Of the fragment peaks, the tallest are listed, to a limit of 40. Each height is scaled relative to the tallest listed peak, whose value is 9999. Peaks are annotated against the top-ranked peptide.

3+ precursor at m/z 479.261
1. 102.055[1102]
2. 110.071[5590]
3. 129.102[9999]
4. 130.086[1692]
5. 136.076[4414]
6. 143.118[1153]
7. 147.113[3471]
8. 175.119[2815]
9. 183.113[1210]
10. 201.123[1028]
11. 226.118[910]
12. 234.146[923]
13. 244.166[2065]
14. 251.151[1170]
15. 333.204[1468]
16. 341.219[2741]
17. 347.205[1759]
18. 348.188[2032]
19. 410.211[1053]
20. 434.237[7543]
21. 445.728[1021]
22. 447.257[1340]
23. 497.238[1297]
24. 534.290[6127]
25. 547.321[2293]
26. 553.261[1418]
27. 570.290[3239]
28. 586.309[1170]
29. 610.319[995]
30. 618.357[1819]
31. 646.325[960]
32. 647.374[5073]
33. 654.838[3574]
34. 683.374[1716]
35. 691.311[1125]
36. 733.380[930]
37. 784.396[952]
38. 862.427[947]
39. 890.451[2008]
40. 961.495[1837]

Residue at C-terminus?
Residue: lysine (K).

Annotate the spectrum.
147.11 y1 +K | 234.15 y2 +S | 447.26 y4 +NV | 534.29 y5 +S | 647.37 y6 +I | 201.12 b2 +VT | 129.10 y1-18 | 130.09 y1-17 | 183.11 b2-18

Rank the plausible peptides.
VTM(+15.99)ALSGLISNVSK [strong, 90%]

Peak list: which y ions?
y1, y2, y4, y5 and y6.

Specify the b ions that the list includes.
b2.

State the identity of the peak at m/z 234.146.
The peak at m/z 234.146 belongs to y2, i.e. the last 2 residues (SK), charge 1+.